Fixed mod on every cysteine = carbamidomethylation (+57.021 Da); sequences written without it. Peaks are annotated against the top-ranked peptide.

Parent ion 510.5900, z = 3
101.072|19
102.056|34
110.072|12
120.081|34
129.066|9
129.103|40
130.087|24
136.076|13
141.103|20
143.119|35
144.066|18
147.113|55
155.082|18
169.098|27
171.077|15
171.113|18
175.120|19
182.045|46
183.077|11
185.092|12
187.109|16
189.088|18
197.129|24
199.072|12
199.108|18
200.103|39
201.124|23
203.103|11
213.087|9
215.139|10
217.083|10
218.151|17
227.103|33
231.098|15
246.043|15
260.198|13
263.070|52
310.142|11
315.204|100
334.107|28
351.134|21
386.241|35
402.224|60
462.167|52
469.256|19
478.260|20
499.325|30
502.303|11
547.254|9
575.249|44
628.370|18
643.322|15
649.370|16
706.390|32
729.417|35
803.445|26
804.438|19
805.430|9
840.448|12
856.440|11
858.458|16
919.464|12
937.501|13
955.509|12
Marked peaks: Q immonium 101.072, E immonium 102.056, y1-H2O 129.103, y1-NH3 130.087, int AP-CO 141.103, y1 147.113, int AP 169.098, b2-CH4SO 199.072, int PE-CO 199.108, int AQ 200.103, y2-NH3 201.124, int ET-CO 203.103, int ET-H2O 213.087, y2 218.151, int PE 227.103, int ET 231.098, b2 263.070, y3 315.204, b3 334.107, y4 386.241, b4 462.167, y9-H2O²⁺ 469.256, y9²⁺ 478.260, y5 499.325, a5 547.254, b5 575.249, y6 628.370, y7 729.417, y8-H2O 840.448, y8 858.458, y9-H2O 937.501, y9 955.509
ID: DM[+15.9949]AQLPETEIAPAK [99%]
Modifications: oxidation on M2
Formula: C65H108N16O24S
Monoisotopic mass: 1528.7443 Da
Precursor mass error: +2.5 ppm
Bond coverage: 12 of 13
From protein: Microtubule-associated protein 4 (MAP4, P27816)
Position in protein: 477-490
Neutral mass: 1528.748 Da

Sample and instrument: Species of origin: Homo sapiens. Recorded for this sample: material: cells; extract: HLA class I bound peptides (immunoprecipitation); fraction: SCX fraction 1. The data were collected using HCD fragmentation.